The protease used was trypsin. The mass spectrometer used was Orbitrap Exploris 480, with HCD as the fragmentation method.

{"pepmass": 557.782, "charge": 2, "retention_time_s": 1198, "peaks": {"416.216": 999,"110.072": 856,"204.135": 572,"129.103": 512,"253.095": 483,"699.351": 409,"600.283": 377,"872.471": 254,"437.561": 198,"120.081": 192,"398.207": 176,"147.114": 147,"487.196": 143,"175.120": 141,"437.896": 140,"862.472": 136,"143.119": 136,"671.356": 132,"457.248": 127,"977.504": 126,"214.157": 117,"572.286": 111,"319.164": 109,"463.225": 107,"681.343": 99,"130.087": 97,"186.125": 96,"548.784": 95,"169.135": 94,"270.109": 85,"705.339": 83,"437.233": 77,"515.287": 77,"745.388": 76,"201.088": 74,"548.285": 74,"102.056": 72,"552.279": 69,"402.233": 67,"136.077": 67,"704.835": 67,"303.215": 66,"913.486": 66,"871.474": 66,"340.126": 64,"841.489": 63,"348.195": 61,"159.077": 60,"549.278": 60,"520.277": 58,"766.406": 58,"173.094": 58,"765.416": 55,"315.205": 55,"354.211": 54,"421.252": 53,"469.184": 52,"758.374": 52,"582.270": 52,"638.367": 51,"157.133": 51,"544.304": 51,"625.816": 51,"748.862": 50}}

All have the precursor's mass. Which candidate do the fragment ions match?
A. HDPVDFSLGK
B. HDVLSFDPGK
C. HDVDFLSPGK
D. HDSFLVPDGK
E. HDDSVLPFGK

Select D (HDSFLVPDGK).

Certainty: 0.99
Peak assignments:
147.11  y1
204.14  y2
319.16  y3
416.22  y4
515.29  y5
862.47  y8
977.50  y9
253.10  b2
340.13  b3
487.20  b4
600.28  b5
699.35  b6
129.10  y1-H2O
130.09  y1-NH3
186.13  y2-H2O
398.21  y4-H2O
469.18  b4-H2O
582.27  b5-H2O
681.34  b6-H2O
572.29  a5
671.36  a6
548.78  prec-H2O^2
270.11  internal PDG
348.20  internal SFL
463.23  internal DSFL
110.07  immonium H
120.08  immonium F